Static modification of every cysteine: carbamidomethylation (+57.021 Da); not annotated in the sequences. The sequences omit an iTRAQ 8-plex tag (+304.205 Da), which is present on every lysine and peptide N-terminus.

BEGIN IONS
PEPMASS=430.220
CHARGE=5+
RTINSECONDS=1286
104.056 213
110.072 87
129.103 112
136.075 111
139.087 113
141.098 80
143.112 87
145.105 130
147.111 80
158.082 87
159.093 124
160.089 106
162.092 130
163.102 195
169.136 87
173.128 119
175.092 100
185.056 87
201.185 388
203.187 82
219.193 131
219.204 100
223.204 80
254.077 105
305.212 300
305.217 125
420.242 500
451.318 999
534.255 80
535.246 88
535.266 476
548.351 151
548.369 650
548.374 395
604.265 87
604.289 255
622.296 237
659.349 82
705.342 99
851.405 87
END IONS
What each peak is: 451.318 [y1 +K], 548.369 [y2 +P], 420.242 [b1 +D], 535.266 [b2 +D], 622.296 [b3 +S], 851.405 [b5 +TQ], 604.289 [b3-18], 705.342 [b4-18], 305.212 [intact tag]
Leading candidate: DDSTQGSDSSLMAPK
Match confidence: 0.90
Bond coverage: 6 of 14
Observed mass: 2146.064 Da
Order taken from the database: T4-Q5, G6-A13

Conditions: Biological source: Felis catus. Enzymatic digestion was performed using trypsin. The measurements were made on TripleTOF 5600.